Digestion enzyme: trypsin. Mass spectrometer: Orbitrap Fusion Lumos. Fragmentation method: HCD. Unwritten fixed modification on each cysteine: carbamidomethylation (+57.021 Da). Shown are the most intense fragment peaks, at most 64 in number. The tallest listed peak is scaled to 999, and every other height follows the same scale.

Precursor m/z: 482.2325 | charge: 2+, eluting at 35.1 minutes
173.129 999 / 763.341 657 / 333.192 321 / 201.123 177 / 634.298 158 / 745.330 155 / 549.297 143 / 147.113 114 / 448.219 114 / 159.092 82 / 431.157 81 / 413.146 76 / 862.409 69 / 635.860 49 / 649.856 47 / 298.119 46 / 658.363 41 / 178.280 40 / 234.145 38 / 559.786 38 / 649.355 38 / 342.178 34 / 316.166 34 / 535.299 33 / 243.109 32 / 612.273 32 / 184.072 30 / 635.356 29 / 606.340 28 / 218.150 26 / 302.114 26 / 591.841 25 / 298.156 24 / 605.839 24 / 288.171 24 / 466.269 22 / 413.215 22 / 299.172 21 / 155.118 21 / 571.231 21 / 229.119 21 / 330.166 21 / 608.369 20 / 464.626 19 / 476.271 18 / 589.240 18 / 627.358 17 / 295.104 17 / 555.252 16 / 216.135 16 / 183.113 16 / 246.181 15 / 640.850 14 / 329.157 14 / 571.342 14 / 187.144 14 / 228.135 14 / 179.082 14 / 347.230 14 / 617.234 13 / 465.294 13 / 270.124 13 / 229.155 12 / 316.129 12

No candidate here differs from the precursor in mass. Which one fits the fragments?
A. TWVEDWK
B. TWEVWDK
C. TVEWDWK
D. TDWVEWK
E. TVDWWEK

Choice C, TVEWDWK.

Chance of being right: 99%
Assignments: 147.113 [y1], 159.092 [immonium W], 173.129 [a2], 183.113 [b2-H2O], 201.123 [b2], 229.119 [internal VE], 298.119 [internal EW-H2O], 302.114 [internal WD], 316.129 [internal EW], 316.166 [y2-NH3], 330.166 [b3], 333.192 [y2], 413.146 [internal EWD-H2O], 431.157 [internal EWD], 448.219 [y3], 617.234 [internal EWDW], 634.298 [y4], 745.330 [y5-H2O], 763.341 [y5], 862.409 [y6]